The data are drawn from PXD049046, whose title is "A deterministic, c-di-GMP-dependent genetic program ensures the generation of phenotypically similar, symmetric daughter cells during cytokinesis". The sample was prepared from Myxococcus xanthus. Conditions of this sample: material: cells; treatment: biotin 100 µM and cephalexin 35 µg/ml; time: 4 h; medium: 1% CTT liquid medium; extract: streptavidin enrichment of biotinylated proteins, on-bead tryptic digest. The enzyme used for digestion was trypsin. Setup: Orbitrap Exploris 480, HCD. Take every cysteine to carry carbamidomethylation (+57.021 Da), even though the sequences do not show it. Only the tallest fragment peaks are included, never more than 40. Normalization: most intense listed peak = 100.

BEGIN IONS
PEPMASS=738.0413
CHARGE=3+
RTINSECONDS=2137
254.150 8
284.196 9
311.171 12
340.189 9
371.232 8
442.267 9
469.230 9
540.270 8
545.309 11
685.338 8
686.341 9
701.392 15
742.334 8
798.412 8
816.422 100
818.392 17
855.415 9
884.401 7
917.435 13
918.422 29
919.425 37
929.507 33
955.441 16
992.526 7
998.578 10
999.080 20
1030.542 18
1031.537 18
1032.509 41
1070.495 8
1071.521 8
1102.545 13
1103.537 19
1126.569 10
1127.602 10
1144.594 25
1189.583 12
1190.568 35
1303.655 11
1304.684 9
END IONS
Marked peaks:
* 545.309 = y4+
* 701.392 = y6+
* 816.422 = y7+
* 929.507 = y8+
* 1030.542 = y9+
* 1144.594 = y10+
* 884.401 = b8+
* 955.441 = b9+
* 798.412 = y7-H2O+
* 1126.569 = y10-H2O+
* 340.189 = internal PLE
* 442.267 = internal LNTL
* 469.230 = internal PLEE
* 540.270 = internal PLEEA
* 1031.537 = y9+ iso1
Peptide call: NVSDPLEEALNTLN(deam)GVEQLR
How sure: 0.90
Error: +0.1 ppm | Cleavages seen: 8 of 19 | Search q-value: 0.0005 | Observed mass: 2211.102 Da